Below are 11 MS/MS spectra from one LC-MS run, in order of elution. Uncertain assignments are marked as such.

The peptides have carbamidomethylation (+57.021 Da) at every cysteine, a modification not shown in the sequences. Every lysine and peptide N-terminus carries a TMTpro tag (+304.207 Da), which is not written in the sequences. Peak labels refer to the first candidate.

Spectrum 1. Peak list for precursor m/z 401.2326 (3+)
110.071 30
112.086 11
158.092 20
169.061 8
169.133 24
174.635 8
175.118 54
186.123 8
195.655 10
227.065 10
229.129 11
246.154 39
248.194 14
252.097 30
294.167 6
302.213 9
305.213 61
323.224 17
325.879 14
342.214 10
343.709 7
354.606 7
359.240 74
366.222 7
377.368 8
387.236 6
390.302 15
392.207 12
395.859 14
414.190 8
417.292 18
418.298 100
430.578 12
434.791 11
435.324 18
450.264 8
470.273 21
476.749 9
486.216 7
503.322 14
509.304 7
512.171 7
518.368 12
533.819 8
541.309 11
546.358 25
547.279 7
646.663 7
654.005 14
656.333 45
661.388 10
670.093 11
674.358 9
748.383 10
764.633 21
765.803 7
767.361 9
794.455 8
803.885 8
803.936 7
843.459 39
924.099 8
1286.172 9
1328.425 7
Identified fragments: 175.118 -> y1, 246.154 -> y2, 359.240 -> y3, 470.273 -> y4, 541.309 -> y5, 656.333 -> y6, 418.298 -> b1, 546.358 -> b2, 661.388 -> b3, 843.459 -> b5, 158.092 -> y1-NH3, 229.129 -> y2-NH3, 342.214 -> y3-NH3, 767.361 -> y7-NH3, 390.302 -> a1, 518.368 -> a2, 112.086 -> imm. R-NH3, 305.213 -> whole tag
Ranking:
- LQDAE[-18.0106]IAR	90%

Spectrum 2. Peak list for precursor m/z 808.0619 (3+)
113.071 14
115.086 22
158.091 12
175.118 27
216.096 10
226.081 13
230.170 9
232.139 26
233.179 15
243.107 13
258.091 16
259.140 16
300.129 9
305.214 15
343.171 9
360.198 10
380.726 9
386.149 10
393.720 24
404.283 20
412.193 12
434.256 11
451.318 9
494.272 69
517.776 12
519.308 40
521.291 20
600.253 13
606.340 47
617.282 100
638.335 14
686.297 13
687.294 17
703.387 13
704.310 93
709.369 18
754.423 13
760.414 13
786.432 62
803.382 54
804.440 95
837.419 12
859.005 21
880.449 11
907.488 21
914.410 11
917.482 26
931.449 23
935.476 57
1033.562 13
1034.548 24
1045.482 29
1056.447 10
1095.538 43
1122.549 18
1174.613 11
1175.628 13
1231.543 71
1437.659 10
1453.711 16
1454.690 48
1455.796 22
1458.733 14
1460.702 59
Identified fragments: 175.118 -> y1, 232.139 -> y2, 360.198 -> y3, 617.282 -> y5, 704.310 -> y6, 803.382 -> y7, 931.449 -> y8, 1045.482 -> y9, 1231.543 -> y11, 404.283 -> b1, 519.308 -> b2, 606.340 -> b3, 703.387 -> b4, 804.440 -> b5, 935.476 -> b6, 1034.548 -> b7, 1095.538 -> b17 2+, 158.091 -> y1-NH3, 343.171 -> y3-NH3, 600.253 -> y5-NH3, 686.297 -> y6-H2O, 687.294 -> y6-NH3, 914.410 -> y8-NH3, 786.432 -> b5-H2O, 917.482 -> b6-H2O, 907.488 -> a6, 243.107 -> internal NQ, 258.091 -> internal PC, 386.149 -> internal PCQ, 305.214 -> whole tag
Ranking:
- VDSPTMVRGENQVSPCQGR selected as M+1	85%
- VDSPTMVRGEN[+0.9840]QVSPCQGR	5%
The 1 Da shift has two readings: isotope or deamidation.

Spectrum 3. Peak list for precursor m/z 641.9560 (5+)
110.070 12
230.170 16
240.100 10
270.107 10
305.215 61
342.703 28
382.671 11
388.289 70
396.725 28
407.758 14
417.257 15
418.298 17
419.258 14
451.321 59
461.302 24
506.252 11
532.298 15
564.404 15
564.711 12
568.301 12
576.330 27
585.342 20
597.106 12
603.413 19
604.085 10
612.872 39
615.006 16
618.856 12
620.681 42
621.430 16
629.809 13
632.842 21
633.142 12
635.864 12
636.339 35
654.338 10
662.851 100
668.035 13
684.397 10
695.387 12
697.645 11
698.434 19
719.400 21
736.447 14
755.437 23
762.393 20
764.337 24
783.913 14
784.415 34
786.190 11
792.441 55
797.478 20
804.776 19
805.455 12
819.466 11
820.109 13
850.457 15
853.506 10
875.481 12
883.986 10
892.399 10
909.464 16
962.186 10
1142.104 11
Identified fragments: 451.321 -> y1, 695.387 -> y3, 792.441 -> y4, 396.725 -> y4 2+, 612.872 -> y5 2+, 755.437 -> y8 2+, 819.466 -> y9 2+, 883.986 -> y10 2+, 419.258 -> b1, 764.337 -> b4, 892.399 -> b5, 662.851 -> b6 2+, 719.400 -> b7 2+, 783.913 -> b8 2+, 804.776 -> b13 3+, 875.481 -> y10-NH3 2+, 654.338 -> b6-NH3 2+, 603.413 -> internal GIK, 305.215 -> whole tag, 784.415 -> b8 2+ iso1
Ranking:
- NDDDQKIEQDGIKPEDK selected as M+2	99%

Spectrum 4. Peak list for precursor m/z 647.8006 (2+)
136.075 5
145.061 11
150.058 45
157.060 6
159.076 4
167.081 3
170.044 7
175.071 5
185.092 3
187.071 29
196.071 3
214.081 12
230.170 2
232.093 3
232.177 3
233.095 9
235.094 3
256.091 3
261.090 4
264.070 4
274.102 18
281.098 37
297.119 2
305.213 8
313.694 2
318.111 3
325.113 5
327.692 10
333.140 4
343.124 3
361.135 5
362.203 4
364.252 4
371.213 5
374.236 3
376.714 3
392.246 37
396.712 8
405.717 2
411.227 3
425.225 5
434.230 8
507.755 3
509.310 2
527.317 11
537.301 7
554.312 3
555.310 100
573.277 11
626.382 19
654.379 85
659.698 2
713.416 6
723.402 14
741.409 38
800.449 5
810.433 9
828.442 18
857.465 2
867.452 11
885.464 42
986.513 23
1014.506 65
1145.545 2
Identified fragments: 150.058 -> y1, 281.098 -> y2, 392.246 -> b1, 555.310 -> b2, 654.379 -> b3, 741.409 -> b4, 828.442 -> b5, 885.464 -> b6, 1014.506 -> b7, 1145.545 -> b8, 537.301 -> b2-H2O, 723.402 -> b4-H2O, 810.433 -> b5-H2O, 867.452 -> b6-H2O, 364.252 -> a1, 527.317 -> a2, 626.382 -> a3, 713.416 -> a4, 800.449 -> a5, 857.465 -> a6, 986.513 -> a7, 145.061 -> internal SG, 157.060 -> internal SS-H2O, 159.076 -> internal GE-CO, 175.071 -> internal SS, 187.071 -> internal GE, 214.081 -> internal SSG-H2O, 232.093 -> internal SSG, 233.095 -> internal EM-CO, 256.091 -> internal SGE-H2O, 261.090 -> internal EM, 274.102 -> internal SGE, 318.111 -> internal GEM, 361.135 -> internal SSGE, 136.075 -> imm. Y, 305.213 -> whole tag
Ranking:
- SYVSSGEMM	99%
Cleavage: one end was not made by the enzyme

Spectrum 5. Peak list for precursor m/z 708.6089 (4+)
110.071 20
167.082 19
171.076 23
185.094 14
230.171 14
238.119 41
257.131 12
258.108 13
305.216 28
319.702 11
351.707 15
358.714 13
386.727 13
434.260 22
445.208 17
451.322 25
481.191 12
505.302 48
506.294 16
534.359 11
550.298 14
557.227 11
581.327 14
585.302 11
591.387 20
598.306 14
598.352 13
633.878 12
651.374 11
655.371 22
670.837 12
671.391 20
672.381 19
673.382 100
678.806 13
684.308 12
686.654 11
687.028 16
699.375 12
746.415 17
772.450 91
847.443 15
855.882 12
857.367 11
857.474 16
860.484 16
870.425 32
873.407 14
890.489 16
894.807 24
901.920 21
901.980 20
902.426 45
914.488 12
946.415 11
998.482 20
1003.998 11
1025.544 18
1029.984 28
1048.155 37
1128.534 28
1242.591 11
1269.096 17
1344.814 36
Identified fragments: 451.322 -> y1, 598.352 -> y2, 655.371 -> y3, 901.920 -> y14 2+, 434.260 -> b1, 505.302 -> b2, 673.382 -> b4, 772.450 -> b5, 534.359 -> y2-CH4SO, 581.327 -> y2-NH3, 445.208 -> internal PPSY, 305.216 -> whole tag, 902.426 -> y14 2+ iso1
Ranking:
- EAPAVPSAPPSYEEATSGEGM[+15.9949]K selected as M+2	90%

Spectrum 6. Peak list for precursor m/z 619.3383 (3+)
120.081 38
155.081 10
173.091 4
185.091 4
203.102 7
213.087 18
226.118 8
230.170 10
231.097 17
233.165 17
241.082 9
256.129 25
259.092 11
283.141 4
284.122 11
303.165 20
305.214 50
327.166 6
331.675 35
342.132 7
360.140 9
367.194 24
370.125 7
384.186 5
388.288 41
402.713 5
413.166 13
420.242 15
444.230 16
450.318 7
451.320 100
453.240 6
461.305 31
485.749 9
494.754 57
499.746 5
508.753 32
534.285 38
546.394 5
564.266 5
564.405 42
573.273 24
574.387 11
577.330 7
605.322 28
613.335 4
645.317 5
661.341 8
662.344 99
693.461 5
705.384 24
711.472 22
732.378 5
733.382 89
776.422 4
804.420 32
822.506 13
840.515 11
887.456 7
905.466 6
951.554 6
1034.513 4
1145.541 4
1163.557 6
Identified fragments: 451.320 -> y1, 564.405 -> y2, 711.472 -> y3, 840.515 -> y4, 951.554 -> y5, 420.242 -> b1, 534.285 -> b2, 605.322 -> b3, 662.344 -> b4, 733.382 -> b5, 804.420 -> b6, 905.466 -> b7, 1145.541 -> b9, 546.394 -> y2-H2O, 693.461 -> y3-H2O, 822.506 -> y4-H2O, 645.317 -> b4-NH3, 887.456 -> b7-H2O, 577.330 -> a3, 705.384 -> a5, 776.422 -> a6, 613.335 -> parent-H2O 3+, 155.081 -> internal AT-H2O, 173.091 -> internal AT, 185.091 -> internal TE[-18.0106]-CO, 213.087 -> internal TE[-18.0106], 241.082 -> internal E[-18.0106]E, 284.122 -> internal ATE[-18.0106], 342.132 -> internal TE[-18.0106]E, 413.166 -> internal ATE[-18.0106]E, 120.081 -> imm. F, 305.214 -> whole tag
Ranking:
- DNAGAATE[-18.0106]EFIK	60%
- DNAGAAT[-18.0106]EEFIK	20%
- DNAGAATEE[-18.0106]FIK	10%
The doubt is over which residue is modified.

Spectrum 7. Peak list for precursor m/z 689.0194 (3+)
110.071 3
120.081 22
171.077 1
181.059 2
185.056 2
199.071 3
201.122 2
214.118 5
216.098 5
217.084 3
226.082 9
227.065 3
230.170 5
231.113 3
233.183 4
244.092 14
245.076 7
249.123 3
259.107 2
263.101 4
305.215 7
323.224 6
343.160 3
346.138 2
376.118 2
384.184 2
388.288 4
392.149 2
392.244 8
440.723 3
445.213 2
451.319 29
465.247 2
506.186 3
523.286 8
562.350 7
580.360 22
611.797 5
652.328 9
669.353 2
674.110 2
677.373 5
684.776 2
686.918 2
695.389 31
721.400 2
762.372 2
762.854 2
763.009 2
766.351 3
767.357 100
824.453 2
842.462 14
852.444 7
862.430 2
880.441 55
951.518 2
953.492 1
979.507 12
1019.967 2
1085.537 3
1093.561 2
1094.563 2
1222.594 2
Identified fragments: 451.319 -> y1, 580.360 -> y2, 695.389 -> y3, 842.462 -> y4, 1085.537 -> y6, 392.244 -> b1, 523.286 -> b2, 652.328 -> b3, 767.357 -> b4, 880.441 -> b5, 979.507 -> b6, 1093.561 -> b7, 1222.594 -> b8, 562.350 -> y2-H2O, 677.373 -> y3-H2O, 824.453 -> y4-H2O, 953.492 -> y5-H2O, 762.372 -> y10-H2O 2+, 862.430 -> b5-H2O, 852.444 -> a5, 951.518 -> a6, 214.118 -> internal VN, 216.098 -> internal NE-CO, 226.082 -> internal NE-H2O, 227.065 -> internal ED-H2O, 244.092 -> internal NE, 245.076 -> internal ED, 263.101 -> internal FD, 343.160 -> internal VNE, 376.118 -> internal MED, 506.186 -> internal NEFD, 120.081 -> imm. F, 305.215 -> whole tag, 1094.563 -> b7 iso1
Ranking:
- SMEDLVNEFDEK selected as M+1	99%

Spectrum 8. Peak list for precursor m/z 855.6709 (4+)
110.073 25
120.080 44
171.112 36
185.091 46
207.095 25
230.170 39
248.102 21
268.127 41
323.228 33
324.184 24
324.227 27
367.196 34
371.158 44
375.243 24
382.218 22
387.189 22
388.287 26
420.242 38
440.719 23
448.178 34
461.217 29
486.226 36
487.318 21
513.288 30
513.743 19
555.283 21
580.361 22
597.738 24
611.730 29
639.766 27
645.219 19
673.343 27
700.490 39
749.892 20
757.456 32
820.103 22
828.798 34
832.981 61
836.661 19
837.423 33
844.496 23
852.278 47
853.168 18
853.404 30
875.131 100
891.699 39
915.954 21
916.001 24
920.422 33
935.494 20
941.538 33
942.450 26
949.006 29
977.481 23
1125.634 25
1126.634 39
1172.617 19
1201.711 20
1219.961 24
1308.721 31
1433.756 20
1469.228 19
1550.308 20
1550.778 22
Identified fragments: 757.456 -> y7, 844.496 -> y8, 941.538 -> y9, 1125.634 -> y11, 420.242 -> b1, 920.422 -> b6, 673.343 -> b4-H2O, 1126.634 -> y11 iso1
Ranking:
- DPSSNDIN[+0.9840]GGMEPTPSTVSTPSPSADLLGLR selected as M+2	60%
- other	40%

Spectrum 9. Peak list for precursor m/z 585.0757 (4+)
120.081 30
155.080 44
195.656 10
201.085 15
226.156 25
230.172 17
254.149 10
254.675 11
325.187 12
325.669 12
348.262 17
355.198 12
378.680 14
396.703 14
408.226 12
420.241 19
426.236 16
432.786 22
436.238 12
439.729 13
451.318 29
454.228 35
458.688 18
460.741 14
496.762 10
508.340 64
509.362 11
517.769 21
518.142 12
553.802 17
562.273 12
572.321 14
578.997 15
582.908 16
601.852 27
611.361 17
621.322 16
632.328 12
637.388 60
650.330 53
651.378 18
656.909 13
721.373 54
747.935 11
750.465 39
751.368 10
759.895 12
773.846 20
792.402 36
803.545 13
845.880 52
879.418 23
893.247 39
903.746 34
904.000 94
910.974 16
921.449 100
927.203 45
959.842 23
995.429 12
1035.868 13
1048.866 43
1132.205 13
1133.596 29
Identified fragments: 451.318 -> y1, 508.340 -> y2, 254.675 -> y2 2+, 637.388 -> y3, 750.465 -> y4, 420.241 -> b1, 650.330 -> b3, 721.373 -> b4, 792.402 -> b5, 921.449 -> b6, 1133.596 -> b8, 632.328 -> b3-H2O, 254.149 -> internal VPG, 325.187 -> internal PGVA, 454.228 -> internal PGVAE
Ranking:
- DTEAAELVPGVAELEGK selected as M+1	99%

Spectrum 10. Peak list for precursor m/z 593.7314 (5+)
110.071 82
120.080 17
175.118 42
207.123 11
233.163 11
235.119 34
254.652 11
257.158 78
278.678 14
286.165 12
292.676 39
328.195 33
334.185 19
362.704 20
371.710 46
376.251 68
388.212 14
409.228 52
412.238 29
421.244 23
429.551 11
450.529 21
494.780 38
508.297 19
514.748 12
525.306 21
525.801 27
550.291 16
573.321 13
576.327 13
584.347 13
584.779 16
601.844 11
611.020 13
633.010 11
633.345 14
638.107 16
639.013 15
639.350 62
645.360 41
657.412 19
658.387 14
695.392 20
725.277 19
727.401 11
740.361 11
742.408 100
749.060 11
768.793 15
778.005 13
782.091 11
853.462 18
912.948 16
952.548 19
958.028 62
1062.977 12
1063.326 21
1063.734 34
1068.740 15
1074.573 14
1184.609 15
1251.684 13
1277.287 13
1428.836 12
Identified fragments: 175.118 -> y1, 409.228 -> y3, 508.297 -> y4, 254.652 -> y4 2+, 645.360 -> y5, 952.548 -> y8, 525.306 -> y9 2+, 550.291 -> y14 3+, 376.251 -> b1, 257.158 -> b2 2+, 584.347 -> b3, 292.676 -> b3 2+, 328.195 -> b4 2+, 742.408 -> b5, 371.710 -> b5 2+, 421.244 -> b6 2+, 494.780 -> b7 2+, 601.844 -> b9 2+, 658.387 -> b10 2+, 1428.836 -> b11, 958.028 -> b15 2+, 639.013 -> b15 3+, 362.704 -> b5-H2O 2+, 412.238 -> b6-H2O 2+, 207.123 -> internal PH-CO, 235.119 -> internal PH, 334.185 -> internal PHV, 110.071 -> imm. H, 120.080 -> imm. F, 639.350 -> b15 3+ iso1
Ranking:
- AHAASVFLTLLHFDSPPIPHVPHR selected as M+1	99%

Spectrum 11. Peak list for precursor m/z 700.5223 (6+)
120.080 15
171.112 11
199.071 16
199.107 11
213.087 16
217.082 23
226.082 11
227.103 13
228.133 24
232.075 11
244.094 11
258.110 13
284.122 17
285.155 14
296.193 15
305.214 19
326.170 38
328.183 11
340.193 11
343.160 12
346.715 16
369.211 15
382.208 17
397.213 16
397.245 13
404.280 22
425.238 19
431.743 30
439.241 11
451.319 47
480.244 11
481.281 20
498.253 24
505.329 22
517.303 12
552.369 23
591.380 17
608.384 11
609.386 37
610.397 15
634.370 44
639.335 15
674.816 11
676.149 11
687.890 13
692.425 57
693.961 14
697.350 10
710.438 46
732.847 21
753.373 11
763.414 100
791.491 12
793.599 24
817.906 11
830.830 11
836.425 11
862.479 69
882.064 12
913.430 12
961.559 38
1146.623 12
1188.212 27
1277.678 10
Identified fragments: 451.319 -> y1, 552.369 -> y2, 609.386 -> y3, 710.438 -> y4, 404.280 -> b1, 505.329 -> b2, 634.370 -> b3, 763.414 -> b4, 862.479 -> b5, 961.559 -> b6, 1146.623 -> b8, 1277.678 -> b9, 591.380 -> y3-H2O, 296.193 -> y3-H2O 2+, 692.425 -> y4-H2O, 346.715 -> y4-H2O 2+, 791.491 -> y5-H2O, 697.350 -> parent-H2O 6+, 171.112 -> internal VA, 199.071 -> internal ES-H2O, 199.107 -> internal TP, 213.087 -> internal PD, 217.082 -> internal ES, 226.082 -> internal NE-H2O, 227.103 -> internal PE, 228.133 -> internal VQ, 232.075 -> internal AC, 244.094 -> internal NE, 258.110 -> internal QE, 284.122 -> internal PEG, 285.155 -> internal VAN, 326.170 -> internal PDL, 328.183 -> internal EVV, 343.160 -> internal NEV, 369.211 -> internal GLTP, 425.238 -> internal PDLV, 498.253 -> internal PEGLT, 305.214 -> whole tag
Ranking:
- VTEEVVANMPEGLTPDLVQEACESELNEVTGTK selected as M+1	90%

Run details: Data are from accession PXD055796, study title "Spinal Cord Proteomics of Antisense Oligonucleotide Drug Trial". The sample comes from Homo sapiens. Experimental condition: run type: fraction series; material: spinal cord tissue; extract: high-pH reversed-phase peptide fraction; fraction: 54. The digestion used trypsin. Which instrument and fragmentation? Orbitrap Astral and HCD.